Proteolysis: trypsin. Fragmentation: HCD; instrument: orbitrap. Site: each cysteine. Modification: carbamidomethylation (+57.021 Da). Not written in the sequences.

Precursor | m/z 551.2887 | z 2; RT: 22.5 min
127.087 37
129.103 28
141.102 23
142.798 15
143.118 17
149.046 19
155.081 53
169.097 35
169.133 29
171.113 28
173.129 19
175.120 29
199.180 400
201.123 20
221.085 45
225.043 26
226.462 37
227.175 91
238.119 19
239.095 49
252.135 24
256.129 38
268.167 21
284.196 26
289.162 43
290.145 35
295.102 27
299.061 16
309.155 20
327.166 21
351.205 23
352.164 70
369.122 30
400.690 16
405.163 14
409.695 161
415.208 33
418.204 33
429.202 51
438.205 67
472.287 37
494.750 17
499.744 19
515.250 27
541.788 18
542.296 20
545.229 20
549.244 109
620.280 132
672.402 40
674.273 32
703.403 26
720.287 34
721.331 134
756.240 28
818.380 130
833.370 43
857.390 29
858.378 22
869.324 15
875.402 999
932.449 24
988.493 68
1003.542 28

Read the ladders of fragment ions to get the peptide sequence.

From precursor m/z 551.2887 and charge 2+, the neutral mass comes to 1100.563 Da.

y ladder (C-terminus first), start = water + proton (19.018):
y1 175.120: +156.102 = R
y2 289.162: +114.042 = N
y3 418.204: +129.042 = E
y4 549.244: +131.040 = M
y5 620.280: +71.036 = A
y6 721.331: +101.051 = T
y7 818.380: +97.049 = P
y8 875.402: +57.022 = G
y9 988.493: +113.091 = L/I
Last y ion to whole peptide (MH+): 113.08 = L/I

The b series is read from the N-terminus and starts from a proton (1.007):
b2 227.175: +226.168 = a gap consistent with L/I + L/I
b3 284.196: +57.021 = G

IIGPTAMENR is the matched peptide, and its calculated mass is 1100.565 Da. Telling L from I takes more than these masses.

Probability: 99%
Peak assignments:
  875.402 y8
  199.180 a2
  409.695 y7 2+
  721.331 y6
  620.280 y5
  818.380 y7
  549.244 y4
  227.175 b2
  352.164 y6-H2O 2+
  988.493 y9
  438.205 y8 2+
  155.081 internal GP
  429.202 y8-H2O 2+
  289.162 y2
  256.129 internal GPT
  127.087 internal GP-CO
  418.204 y3
  175.120 y1
  857.390 y8-H2O
  171.113 internal IG
  284.196 b3
  858.378 y8-NH3
  268.167 internal IGP
  327.166 internal GPTA
  238.119 internal GPT-H2O
  494.750 y9 2+
  143.118 internal IG-CO
  400.690 y7-H2O 2+